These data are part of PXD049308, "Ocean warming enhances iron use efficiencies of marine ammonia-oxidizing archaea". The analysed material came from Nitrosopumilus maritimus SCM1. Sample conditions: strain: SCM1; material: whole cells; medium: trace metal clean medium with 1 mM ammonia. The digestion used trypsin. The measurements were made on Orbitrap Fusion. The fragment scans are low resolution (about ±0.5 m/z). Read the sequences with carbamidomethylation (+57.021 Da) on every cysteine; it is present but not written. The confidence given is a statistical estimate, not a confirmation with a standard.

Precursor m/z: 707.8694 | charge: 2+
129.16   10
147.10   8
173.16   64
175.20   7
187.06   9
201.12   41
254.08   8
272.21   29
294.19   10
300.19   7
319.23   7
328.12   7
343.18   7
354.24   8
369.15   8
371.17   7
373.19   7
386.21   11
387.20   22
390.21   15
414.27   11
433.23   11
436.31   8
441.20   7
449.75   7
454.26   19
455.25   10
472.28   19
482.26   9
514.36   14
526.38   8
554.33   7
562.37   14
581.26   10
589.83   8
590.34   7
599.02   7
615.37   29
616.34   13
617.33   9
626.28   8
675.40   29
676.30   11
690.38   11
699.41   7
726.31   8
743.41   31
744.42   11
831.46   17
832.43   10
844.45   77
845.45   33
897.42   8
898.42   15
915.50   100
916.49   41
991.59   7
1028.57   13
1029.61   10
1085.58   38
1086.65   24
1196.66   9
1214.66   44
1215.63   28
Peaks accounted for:
173.16 → a2+
175.20 → y1+
201.12 → b2+
272.21 → y2+
369.15 → b4-H2O+
386.21 → y3+
387.20 → b4+
472.28 → a5+
482.26 → b5-H2O+
514.36 → y4+
554.33 → b6-NH3+
599.02 → y11-H2O++
615.37 → y5+
616.34 → y5+ isotope
726.31 → y6-NH3+
743.41 → y6+
744.42 → y6+ isotope
844.45 → y7+
845.45 → y7+ isotope
898.42 → y8-NH3+
915.50 → y8+
916.49 → y8+ isotope
1028.57 → y9+
1085.58 → y10+
1086.65 → y10+ isotope
1196.66 → y11-H2O+
1214.66 → y11+
1215.63 → y11+ isotope
Leading candidate: TVEGLATQTQNPR
Estimated probability: 0.99
Mods: none
Chemical formula: C58H99N19O22
Monoisotopic mass: 1413.7212 Da
Cleavages seen: 11 of 12
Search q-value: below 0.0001
Neutral mass: 1413.724 Da
Order taken from the database: T1-V2